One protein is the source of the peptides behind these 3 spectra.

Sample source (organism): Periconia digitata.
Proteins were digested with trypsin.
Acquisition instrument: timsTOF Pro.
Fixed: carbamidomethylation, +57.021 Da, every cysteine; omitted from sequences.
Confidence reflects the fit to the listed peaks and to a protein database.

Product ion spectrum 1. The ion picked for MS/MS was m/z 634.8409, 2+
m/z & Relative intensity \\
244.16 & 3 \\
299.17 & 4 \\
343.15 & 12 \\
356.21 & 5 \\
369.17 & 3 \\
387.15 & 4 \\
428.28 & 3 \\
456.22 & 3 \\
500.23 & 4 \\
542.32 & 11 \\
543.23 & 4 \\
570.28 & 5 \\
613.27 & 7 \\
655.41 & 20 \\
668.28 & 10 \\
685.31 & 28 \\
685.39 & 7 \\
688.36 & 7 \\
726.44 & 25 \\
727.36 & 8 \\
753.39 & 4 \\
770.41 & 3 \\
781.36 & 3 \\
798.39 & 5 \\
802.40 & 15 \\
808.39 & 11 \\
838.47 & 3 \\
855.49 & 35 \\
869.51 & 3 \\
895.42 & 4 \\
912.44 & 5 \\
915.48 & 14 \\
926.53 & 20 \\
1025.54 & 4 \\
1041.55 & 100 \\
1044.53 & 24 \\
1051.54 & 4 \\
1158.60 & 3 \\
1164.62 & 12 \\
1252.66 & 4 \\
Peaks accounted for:
y2	244.16
internal AIN	299.17
b3	343.15
internal DAEA	387.15
y4	428.28
y5	542.32
b5	543.23
y6	655.41
y7	726.44
b7	727.36
y8-NH3	838.47
y8	855.49
b9-NH3	895.42
b9	912.44
y9	926.53
b10	1025.54
y10	1041.55
Putative peptide: NIDAEAINAIPK (firm)

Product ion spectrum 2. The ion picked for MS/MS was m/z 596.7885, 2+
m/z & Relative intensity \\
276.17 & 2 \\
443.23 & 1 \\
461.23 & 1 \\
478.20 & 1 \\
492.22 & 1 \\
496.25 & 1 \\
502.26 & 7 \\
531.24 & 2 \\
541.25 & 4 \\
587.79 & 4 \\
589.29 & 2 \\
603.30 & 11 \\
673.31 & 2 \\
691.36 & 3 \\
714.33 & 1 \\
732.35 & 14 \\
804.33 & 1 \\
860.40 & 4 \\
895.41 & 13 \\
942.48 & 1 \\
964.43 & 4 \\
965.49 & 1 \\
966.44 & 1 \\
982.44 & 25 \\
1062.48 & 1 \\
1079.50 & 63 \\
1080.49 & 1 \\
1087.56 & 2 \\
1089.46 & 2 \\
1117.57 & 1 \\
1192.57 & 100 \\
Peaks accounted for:
y2	276.17
b4-H2O	443.23
b4	461.23
y4	502.26
y9-H2O^2	531.24
parent-H2O^2	587.79
y5	603.30
b6-H2O	673.31
y6-H2O	714.33
y6	732.35
y7	895.41
y8-H2O	964.43
y8	982.44
y9-NH3	1062.48
y9	1079.50
parent	1192.57
Putative peptide: LPSYETPETR (firm)

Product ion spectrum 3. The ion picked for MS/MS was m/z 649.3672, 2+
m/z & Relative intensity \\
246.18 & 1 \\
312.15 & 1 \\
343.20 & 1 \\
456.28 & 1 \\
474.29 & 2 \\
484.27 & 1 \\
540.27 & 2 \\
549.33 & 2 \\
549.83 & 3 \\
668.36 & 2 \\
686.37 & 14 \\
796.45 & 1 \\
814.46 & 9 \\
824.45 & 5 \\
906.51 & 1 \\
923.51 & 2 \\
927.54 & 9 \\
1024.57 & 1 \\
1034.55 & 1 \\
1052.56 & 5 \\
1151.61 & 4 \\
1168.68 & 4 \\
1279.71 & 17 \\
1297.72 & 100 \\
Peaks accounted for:
y4-H2O	456.28
y4	474.29
b5	484.27
internal PDVEV	540.27
y10^2	549.33
y6-H2O	668.36
y6	686.37
y7-H2O	796.45
y7	814.46
b8	824.45
b9	923.51
y8	927.54
b10-H2O	1034.55
b10	1052.56
y11	1168.68
parent	1297.72
Putative peptide: EAGLLKPDVEVK (firm)

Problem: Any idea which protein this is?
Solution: Uncharacterized protein (PDIGIT_LOCUS15747, A0A9W4UY24).

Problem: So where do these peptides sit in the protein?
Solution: LPSYETPETR (128-137), NIDAEAINAIPK (162-173), EAGLLKPDVEVK (207-218).

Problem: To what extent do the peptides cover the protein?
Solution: The peptides include 34 of the 247 residues of the protein (14%).